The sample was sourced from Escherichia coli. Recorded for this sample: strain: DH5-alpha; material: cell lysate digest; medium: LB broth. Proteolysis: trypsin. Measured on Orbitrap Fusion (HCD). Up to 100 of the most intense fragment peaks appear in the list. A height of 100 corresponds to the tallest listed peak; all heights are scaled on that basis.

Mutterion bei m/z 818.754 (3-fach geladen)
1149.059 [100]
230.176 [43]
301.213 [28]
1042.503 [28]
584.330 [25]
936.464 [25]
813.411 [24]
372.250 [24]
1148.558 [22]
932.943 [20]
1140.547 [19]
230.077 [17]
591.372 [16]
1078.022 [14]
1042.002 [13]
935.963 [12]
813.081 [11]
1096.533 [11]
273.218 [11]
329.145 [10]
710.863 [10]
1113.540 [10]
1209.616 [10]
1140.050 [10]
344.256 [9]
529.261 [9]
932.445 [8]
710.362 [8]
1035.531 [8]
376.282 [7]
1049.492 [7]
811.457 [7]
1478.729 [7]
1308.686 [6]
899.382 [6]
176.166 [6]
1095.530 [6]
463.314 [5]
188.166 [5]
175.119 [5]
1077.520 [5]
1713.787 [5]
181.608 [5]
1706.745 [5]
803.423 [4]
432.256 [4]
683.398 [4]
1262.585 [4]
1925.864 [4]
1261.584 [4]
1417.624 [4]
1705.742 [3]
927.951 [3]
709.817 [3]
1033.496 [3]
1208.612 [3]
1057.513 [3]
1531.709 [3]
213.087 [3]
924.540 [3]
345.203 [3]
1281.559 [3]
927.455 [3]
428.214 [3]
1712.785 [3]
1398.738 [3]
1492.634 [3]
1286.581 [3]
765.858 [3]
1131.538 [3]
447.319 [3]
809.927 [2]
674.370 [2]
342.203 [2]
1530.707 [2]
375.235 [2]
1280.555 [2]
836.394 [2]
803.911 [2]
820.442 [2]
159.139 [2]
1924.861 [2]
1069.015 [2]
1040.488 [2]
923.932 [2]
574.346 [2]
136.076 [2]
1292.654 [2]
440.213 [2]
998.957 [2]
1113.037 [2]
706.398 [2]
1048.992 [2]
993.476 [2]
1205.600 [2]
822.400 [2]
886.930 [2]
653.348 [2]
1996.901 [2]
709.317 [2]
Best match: [+229.1629]-AAPDVQLLMNDSQNDQSK[+229.1629] with a sodium ion in place of a proton (+21.982 Da); the site is not settled
Estimated confidence: very likely, 90%
Runners-up: none close
Protein's organism: Escherichia coli
Matched peaks: [(301.213, "b1"), (1042.503, "y16++ M+1"), (584.330, "b4"), (936.464, "y14++ M+1"), (813.411, "y12-H2O++"), (372.250, "b2"), (591.372, "y3"), (1042.002, "y16++"), (935.963, "y14++"), (813.081, "precursor-NH3+++"), (273.218, "a1"), (344.256, "a2"), (1035.531, "y7"), (376.282, "y1"), (811.457, "b6"), (463.314, "y2"), (1077.520, "y17++"), (803.423, "y5-NH3"), (683.398, "b5"), (1417.624, "y10"), (927.951, "y14-NH3++ M+1"), (1033.496, "y16-NH3++"), (1531.709, "y11 M+1"), (924.540, "b7"), (927.455, "y14-NH3++"), (1286.581, "y9"), (765.858, "y11++"), (1530.707, "y11"), (820.442, "y5"), (1069.015, "y17-NH3++"), (574.346, "y3-NH3"), (440.213, "int(PDVQ)"), (706.398, "y4"), (993.476, "y15++"), (822.400, "y12++"), (709.317, "y10++")]